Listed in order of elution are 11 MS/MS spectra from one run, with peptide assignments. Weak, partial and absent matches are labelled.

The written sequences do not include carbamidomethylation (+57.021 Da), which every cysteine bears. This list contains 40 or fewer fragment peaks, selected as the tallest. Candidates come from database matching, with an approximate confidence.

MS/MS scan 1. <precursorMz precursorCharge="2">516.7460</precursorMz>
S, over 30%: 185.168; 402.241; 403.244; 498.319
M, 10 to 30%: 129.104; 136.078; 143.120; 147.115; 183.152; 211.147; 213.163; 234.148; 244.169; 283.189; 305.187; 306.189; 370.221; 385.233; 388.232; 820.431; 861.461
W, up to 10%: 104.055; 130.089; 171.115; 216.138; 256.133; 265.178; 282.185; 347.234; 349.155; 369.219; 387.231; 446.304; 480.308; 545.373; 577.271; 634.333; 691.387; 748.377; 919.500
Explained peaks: 147.115 = y1+ +K | 130.089 = y1-NH3+ | 136.078 = imm Y
Shortlist:
1. GDYGITYDK with an M+1 precursor | weak, 50%
2. something else | weak, 50%

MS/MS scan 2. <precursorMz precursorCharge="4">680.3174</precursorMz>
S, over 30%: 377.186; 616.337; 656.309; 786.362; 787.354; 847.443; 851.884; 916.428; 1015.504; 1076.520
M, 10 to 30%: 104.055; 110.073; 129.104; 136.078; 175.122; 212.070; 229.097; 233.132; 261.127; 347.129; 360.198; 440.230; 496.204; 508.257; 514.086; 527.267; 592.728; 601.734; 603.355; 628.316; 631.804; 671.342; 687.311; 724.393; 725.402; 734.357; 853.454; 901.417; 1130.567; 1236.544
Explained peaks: 175.122 = y1+ +R | 603.355 = y5+ | 1076.520 = y9+ | 1236.544 = y10+ +C | 687.311 = y11++ +H | 786.362 = y13++ +PT | 851.884 = y14++ +M | 901.417 = y15++ +V | 440.230 = b4+ | 527.267 = b5+ +S | 656.309 = b6+ +E | 377.186 = b7++ +P | 916.428 = b8+ +Y | 1015.504 = b9+ +V | 508.257 = b9++ | 628.316 = a6+ | 233.132 = internal PY-CO | 261.127 = internal PY | 360.198 = internal PYV | 496.204 = internal PTHC | 104.055 = imm M | 110.073 = imm H | 136.078 = imm Y
Shortlist:
1. RPADSEPYVMPTHCPSCESELVR with an M+1 precursor | very strong, 99%
Modified residues: only the fixed ones; Explained intensity: 66%; Backbone bonds with an ion: 12 of 22

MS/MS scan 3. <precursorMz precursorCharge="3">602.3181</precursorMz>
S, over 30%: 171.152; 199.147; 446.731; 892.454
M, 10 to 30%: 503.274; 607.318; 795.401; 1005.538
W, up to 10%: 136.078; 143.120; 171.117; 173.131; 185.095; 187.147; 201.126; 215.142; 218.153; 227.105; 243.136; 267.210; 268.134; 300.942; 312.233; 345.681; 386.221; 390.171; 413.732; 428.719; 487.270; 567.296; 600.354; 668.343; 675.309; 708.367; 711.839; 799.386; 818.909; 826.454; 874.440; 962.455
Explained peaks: 386.221 = y4+ | 487.270 = y5+ +T | 600.354 = y6+ +I | 826.454 = y8+ +PE | 413.732 = y8++
Shortlist:
1. EKVGVM[+15.9949]FGNPEITPGGR with an M+1 precursor | moderate, 70%
2. something else | very weak, 30%

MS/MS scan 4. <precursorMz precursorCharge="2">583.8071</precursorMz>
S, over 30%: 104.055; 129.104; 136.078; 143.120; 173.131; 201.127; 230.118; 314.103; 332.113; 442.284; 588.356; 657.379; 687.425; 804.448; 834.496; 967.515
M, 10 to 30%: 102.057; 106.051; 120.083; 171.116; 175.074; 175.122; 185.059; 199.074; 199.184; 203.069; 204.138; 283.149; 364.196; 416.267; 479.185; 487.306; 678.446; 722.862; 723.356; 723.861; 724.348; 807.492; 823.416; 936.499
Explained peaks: 175.122 = y1+ +R | 416.267 = y3+ +LQ | 487.306 = y4+ +A | 588.356 = y5+ +T | 687.425 = y6+ +V | 834.496 = y7+ +F | 203.069 = b2+ +DS | 332.113 = b3+ +E | 479.185 = b4+ +F | 185.059 = b2-H2O+ | 314.103 = b3-H2O+ | 175.074 = a2+ | 102.057 = imm E | 120.083 = imm F
Shortlist:
1. DSEFVTALQR with an M+1 precursor | very strong, 99%
Modified residues: none; Explained intensity: 38%; Backbone bonds with an ion: 7 of 9

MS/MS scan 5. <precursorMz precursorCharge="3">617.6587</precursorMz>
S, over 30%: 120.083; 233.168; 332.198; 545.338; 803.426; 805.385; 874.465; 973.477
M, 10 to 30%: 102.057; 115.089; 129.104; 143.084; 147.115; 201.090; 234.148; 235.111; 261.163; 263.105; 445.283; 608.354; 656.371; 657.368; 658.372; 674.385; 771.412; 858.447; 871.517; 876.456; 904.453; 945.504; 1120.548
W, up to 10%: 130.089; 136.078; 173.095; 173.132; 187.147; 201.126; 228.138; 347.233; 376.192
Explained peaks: 147.115 = y1+ +K | 234.148 = y2+ +S | 347.233 = y3+ +I | 545.338 = y5+ +PT | 674.385 = y6+ +E | 803.426 = y7+ +E | 874.465 = y8+ +A | 945.504 = y9+ +A | 805.385 = b7+ | 904.453 = b8+ +V | 129.104 = y1-H2O+ | 130.089 = y1-NH3+ | 656.371 = y6-H2O+ | 876.456 = a8+ | 115.089 = internal AA-CO | 143.084 = internal AA | 173.095 = internal AE-CO | 173.132 = internal IS-CO | 201.090 = internal AE | 201.126 = internal IS | 228.138 = internal GVA | 102.057 = imm E | 120.083 = imm F | 657.368 = y6-H2O+ isotope | 658.372 = y6-H2O+ 2nd isotope
Shortlist:
1. DDKFELGVAAEEPTISK with an M+2 precursor | very strong, 99%
Modified residues: none; Explained intensity: 58%; Backbone bonds with an ion: 9 of 16

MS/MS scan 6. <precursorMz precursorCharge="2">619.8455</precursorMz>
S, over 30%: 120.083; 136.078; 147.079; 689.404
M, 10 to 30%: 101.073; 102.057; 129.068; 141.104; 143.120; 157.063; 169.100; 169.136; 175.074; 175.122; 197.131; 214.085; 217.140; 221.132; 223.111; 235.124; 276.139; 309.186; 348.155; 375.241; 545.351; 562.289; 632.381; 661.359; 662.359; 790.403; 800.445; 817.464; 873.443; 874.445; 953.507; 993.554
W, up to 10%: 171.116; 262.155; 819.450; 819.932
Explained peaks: 993.554 = y10+ | 689.404 = y7-H2O+ | 817.464 = y8-H2O+ | 874.445 = b8-H2O+ | 217.140 = a2+ | 120.083 = imm F
Shortlist:
1. MLGTQFTIGAAK with an M+1 precursor | weak, 50%
2. something else | weak, 50%

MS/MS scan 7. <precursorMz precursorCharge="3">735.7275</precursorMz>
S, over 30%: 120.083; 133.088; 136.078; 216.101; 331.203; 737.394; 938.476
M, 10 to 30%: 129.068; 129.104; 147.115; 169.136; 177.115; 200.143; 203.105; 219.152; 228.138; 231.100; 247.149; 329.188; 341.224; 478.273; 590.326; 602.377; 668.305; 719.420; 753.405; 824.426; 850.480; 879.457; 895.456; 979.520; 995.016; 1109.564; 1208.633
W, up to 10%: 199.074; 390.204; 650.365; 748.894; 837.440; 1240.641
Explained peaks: 147.115 = y1+ +K | 331.203 = y3+ +PS | 478.273 = y4+ +F | 650.365 = y6+ +TA | 737.394 = y7+ +S | 850.480 = y8+ +L | 979.520 = y9+ +E | 247.149 = b2+ +FV | 602.377 = b5+ +NKL | 129.104 = y1-H2O+ | 219.152 = a2+ | 120.083 = imm F | 136.078 = imm Y
Shortlist:
1. FVNKLPFESYELSTAFPSK with an M+1 precursor | strong, 90%
Modified residues: none; Explained intensity: 39%; Backbone bonds with an ion: 9 of 18

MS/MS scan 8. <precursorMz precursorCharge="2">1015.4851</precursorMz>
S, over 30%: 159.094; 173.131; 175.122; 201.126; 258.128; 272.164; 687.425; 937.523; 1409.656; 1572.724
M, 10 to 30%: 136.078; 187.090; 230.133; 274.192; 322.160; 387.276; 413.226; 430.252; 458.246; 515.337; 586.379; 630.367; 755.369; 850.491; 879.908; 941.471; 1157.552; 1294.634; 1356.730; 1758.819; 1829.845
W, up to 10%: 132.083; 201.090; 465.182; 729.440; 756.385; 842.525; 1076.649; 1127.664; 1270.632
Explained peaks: 175.122 = y1+ +R | 274.192 = y2+ +V | 387.276 = y3+ +L | 515.337 = y4+ +Q | 586.379 = y5+ +A | 687.425 = y6+ +T | 850.491 = y7+ +Y | 937.523 = y8+ +S | 1294.634 = y11+ +N[-17.0265]EM | 1409.656 = y12+ +D | 1572.724 = y13+ +Y | 1758.819 = y14+ +W | 879.908 = y14++ | 1829.845 = y15+ +A | 201.126 = b2+ +TV | 272.164 = b3+ +A | 458.246 = b4+ +W | 173.131 = a2+ | 430.252 = a4+ | 230.133 = internal AW-CO | 258.128 = internal AW | 465.182 = internal WYD | 136.078 = imm Y | 159.094 = imm W
Shortlist:
1. TVAWYDN[-17.0265]EMSYTAQLVR | moderate, 70%
2. something else | very weak, 30%

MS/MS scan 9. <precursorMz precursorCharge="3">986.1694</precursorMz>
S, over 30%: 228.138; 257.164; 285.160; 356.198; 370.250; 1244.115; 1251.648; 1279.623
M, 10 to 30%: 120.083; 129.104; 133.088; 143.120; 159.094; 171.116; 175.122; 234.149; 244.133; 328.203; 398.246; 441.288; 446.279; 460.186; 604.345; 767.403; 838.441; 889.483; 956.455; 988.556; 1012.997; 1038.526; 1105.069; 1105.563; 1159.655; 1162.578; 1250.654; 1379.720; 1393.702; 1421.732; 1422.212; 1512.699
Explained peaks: 234.149 = y2+ +SK | 604.345 = y5+ +QEI | 767.403 = y6+ +Y | 838.441 = y7+ +A | 1038.526 = y9+ +AE | 1512.699 = y13+ | 956.455 = y17++ | 1012.997 = y18++ +I | 1105.069 = y20++ +AL | 1162.578 = y21++ +D | 1244.115 = y22++ +Y | 1279.623 = y23++ +A | 171.116 = b2+ +IG | 228.138 = b3+ +G | 285.160 = b4+ +G | 398.246 = b5+ +I | 129.104 = y1-H2O+ | 143.120 = a2+ | 257.164 = a4+ | 370.250 = a5+ | 1105.563 = y20++ isotope
Shortlist:
1. IGGGIAYDALIAAEKEETDAEAYQEISK with an M+1 precursor | very strong, 99%
Modified residues: none; Explained intensity: 60%; Backbone bonds with an ion: 15 of 27

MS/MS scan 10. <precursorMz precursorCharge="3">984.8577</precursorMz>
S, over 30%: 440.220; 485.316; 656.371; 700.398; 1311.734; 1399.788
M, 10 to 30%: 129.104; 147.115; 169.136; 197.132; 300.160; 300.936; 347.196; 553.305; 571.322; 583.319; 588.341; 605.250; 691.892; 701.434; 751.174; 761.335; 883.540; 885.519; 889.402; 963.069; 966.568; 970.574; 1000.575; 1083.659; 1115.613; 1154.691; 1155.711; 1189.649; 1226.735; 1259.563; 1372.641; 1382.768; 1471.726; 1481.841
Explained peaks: 147.115 = y1+ +K | 347.196 = y3+ +AE | 588.341 = y5+ +QI | 701.434 = y6+ +I | 1000.575 = y9+ +GEI | 1115.613 = y10+ +D | 1311.734 = y12+ +PV | 656.371 = y12++ | 1382.768 = y13+ +A | 691.892 = y13++ | 1481.841 = y14+ +V | 605.250 = b6+ | 761.335 = b8+ +GV | 889.402 = b9+ +Q | 1259.563 = b13+ | 1372.641 = b14+ +I | 1471.726 = b15+ +V | 129.104 = y1-H2O+ | 571.322 = y5-NH3+ | 169.136 = internal PV-CO | 197.132 = internal PV | 300.160 = internal GEI | 583.319 = internal PTN[+0.9840]GIV
Shortlist:
1. MMGEGVGVQPTN[+0.9840]GIVVAPVDGEIIQIAEK | moderate, 80%
2. something else | very weak, 20%

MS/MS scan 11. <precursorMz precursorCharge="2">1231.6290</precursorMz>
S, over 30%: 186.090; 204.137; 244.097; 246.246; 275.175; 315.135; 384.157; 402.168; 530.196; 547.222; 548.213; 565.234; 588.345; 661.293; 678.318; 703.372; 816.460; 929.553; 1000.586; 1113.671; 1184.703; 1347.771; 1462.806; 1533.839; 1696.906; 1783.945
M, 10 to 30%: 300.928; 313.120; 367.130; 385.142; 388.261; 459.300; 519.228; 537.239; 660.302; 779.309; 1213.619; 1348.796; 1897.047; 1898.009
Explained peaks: 204.137 = y2+ +GK | 275.175 = y3+ +A | 388.261 = y4+ +L | 459.300 = y5+ +A | 588.345 = y6+ +E | 703.372 = y7+ +D | 816.460 = y8+ +I | 929.553 = y9+ +I | 1000.586 = y10+ +A | 1113.671 = y11+ +I | 1184.703 = y12+ +A | 1347.771 = y13+ +Y | 1462.806 = y14+ +D | 1533.839 = y15+ +A | 1696.906 = y16+ +Y | 1783.945 = y17+ +S | 186.090 = b2+ +AN | 315.135 = b3+ +E | 402.168 = b4+ +S | 565.234 = b5+ +Y | 678.318 = b6+ +I | 384.157 = b4-H2O+ | 385.142 = b4-NH3+ | 547.222 = b5-H2O+ | 548.213 = b5-NH3+ | 660.302 = b6-H2O+ | 661.293 = b6-NH3+ | 537.239 = a5+ | 244.097 = internal NE
Shortlist:
1. ANESYISYADYAIAIIDEALAGK with an M+1 precursor | very strong, 99%
Modified residues: none; Explained intensity: 80%; Backbone bonds with an ion: 20 of 22

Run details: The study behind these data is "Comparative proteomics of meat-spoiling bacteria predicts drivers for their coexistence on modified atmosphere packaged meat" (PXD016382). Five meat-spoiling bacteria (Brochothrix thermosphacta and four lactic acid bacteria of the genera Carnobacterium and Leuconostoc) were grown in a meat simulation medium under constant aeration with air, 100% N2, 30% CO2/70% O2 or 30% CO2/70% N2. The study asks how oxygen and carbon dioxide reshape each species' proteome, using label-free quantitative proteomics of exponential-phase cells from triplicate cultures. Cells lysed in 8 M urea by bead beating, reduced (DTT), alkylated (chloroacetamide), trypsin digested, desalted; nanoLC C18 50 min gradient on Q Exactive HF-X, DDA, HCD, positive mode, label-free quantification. Conditions of this sample: material: bacterial cells; medium: meat simulation medium; time: exponential growth phase. The enzyme used for digestion was trypsin. Setup: Q Exactive HF-X, HCD.